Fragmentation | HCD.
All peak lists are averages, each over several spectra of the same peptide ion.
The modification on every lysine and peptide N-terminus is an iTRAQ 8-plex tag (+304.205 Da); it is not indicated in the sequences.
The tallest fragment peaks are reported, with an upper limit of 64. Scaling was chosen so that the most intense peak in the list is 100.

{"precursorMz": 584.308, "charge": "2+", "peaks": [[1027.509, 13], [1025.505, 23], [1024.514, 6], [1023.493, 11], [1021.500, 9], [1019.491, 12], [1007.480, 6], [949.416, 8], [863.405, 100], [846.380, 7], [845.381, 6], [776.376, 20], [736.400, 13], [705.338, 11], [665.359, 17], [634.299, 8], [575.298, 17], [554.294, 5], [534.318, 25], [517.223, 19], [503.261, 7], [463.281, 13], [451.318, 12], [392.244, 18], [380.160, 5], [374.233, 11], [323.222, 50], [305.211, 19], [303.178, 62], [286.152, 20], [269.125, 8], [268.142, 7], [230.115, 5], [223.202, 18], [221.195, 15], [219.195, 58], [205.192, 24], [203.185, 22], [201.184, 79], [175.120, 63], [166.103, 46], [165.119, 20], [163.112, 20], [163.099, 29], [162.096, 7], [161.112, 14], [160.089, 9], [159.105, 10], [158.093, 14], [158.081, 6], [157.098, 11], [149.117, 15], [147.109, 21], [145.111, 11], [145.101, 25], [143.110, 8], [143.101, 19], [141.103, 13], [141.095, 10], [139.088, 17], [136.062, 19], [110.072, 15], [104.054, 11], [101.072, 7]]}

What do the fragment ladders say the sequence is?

At charge 2+, a precursor m/z of 584.308 gives a neutral mass of 1166.601 Da.

The y ladder begins at 19.018 (water plus a proton) and is read from the C-terminus:
y1 175.120: +156.102 = R
y2 303.178: +128.058 = Q
y4 503.261: +200.083 = maybe A + E; order not shown
y5 634.299: +131.038 = M
y6 705.338: +71.039 = A
y7 776.376: +71.038 = A
MH+ - last y ion: 391.23 = S with the terminal +304.21

Start at 1.007 (a proton) and follow the b series from the N-terminus:
b1 392.244: +391.237 = S with the terminal +304.21
b2 463.281: +71.037 = A
b3 534.318: +71.037 = A
b4 665.359: +131.041 = M
b5 736.400: +71.041 = A
MH+ minus water minus the last b ion: 413.20 = a gap of unknown composition

Across the two ladders, b 736.400 to the complement of y 303.178: 129.04 = E

The match is SAAMAEQR (calculated mass 1166.602 Da).

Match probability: 99%
Fragment matches:
ion	m/z
y1	175.12
y2	303.18
y4	503.26
y5	634.30
y6	705.34
y7	776.38
b1	392.24
b2	463.28
b3	534.32
b4	665.36
b5	736.40
y1-NH3	158.09
y2-NH3	286.15
precursor-H2O^2	575.30
imm(Q)	101.07
imm(M)	104.05
intact tag	305.21